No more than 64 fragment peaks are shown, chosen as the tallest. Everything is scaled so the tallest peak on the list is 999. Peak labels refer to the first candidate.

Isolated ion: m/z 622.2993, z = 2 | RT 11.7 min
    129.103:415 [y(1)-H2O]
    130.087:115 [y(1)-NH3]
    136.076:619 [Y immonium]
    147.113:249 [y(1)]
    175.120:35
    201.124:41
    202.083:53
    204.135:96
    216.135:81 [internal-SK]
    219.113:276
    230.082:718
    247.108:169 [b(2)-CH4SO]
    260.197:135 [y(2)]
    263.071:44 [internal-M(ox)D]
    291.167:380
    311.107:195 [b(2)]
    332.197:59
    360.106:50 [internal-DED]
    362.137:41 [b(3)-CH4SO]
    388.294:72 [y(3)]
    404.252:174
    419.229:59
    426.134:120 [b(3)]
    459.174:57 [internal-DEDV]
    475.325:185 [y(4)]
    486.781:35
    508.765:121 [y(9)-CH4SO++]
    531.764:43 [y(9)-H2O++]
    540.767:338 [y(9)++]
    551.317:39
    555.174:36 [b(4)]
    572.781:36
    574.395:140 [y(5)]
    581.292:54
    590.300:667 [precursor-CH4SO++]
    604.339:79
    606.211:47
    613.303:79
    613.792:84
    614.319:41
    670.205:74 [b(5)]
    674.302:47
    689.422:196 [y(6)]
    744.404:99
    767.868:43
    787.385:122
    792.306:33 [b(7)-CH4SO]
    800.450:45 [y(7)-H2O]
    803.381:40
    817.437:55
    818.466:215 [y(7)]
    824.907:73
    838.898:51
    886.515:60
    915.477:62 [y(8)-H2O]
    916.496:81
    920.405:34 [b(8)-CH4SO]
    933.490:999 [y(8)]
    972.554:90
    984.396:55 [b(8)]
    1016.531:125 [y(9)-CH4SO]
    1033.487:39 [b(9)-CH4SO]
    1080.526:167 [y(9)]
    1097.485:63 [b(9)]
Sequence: YM(ox)DEDVSKIK
Confidence: 99%
PTMs: oxidation on M2; Mass error: +3.1 ppm; Cleavages seen: 9 of 9; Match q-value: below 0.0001; Protein match: Preprotein translocase subunit SecG (MMP1428, Q6LXC4); Protein positions: 18-27

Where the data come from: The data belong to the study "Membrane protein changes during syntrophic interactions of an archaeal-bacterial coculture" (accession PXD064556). Species in the dataset: Nitratidesulfovibrio vulgaris str. Hildenborough and Methanococcus maripaludis S2. Experimental condition: treatment: monoculture; material: whole cells; medium: CCMA medium, anaerobic, 37 °C; time: stationary phase. Proteolytic enzyme: trypsin. The instrument was Orbitrap Exploris 480, and the fragmentation method was HCD.